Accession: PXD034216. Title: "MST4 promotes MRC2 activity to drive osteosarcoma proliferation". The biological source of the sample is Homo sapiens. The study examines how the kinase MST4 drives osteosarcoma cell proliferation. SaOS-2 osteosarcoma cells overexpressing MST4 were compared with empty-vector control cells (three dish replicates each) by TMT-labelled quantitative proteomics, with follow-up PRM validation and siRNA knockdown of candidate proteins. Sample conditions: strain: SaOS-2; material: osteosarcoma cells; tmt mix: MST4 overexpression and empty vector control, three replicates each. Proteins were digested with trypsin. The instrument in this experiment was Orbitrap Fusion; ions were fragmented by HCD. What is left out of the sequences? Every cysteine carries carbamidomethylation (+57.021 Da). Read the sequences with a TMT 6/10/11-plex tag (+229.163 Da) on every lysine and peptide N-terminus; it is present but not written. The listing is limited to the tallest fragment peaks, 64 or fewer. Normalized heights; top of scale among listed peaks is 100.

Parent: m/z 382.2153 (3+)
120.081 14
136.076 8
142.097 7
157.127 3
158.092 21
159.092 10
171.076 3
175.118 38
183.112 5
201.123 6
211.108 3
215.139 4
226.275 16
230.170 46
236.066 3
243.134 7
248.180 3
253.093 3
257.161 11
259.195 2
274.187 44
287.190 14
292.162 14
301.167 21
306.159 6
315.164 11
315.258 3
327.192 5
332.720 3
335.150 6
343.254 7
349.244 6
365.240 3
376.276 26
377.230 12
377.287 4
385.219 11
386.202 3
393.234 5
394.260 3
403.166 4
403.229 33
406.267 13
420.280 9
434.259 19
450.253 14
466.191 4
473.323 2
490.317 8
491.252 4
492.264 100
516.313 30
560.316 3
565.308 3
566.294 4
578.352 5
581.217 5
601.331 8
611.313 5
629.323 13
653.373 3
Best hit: FDHIEVR
Assignment confidence: about even, 50%
Close rivals: FDHLEVR [about even, 50%]
These differ only by I and L, which have the same mass.
Assignments (top candidate):
120.081 Imm-F
158.092 y1-NH3
175.118 y1
215.139 internal-IE-CO
230.170 tag ion
243.134 internal-IE
253.093 internal-DH
257.161 y2-NH3
274.187 y2
306.159 b3-H2O(2+)
315.164 b3(2+)
327.192 y5(2+)
349.244 a1
385.219 y3-H2O
386.202 y3-NH3
403.229 y3
492.264 b2
516.313 y4
601.331 a3
611.313 b3-H2O
629.323 b3
653.373 y5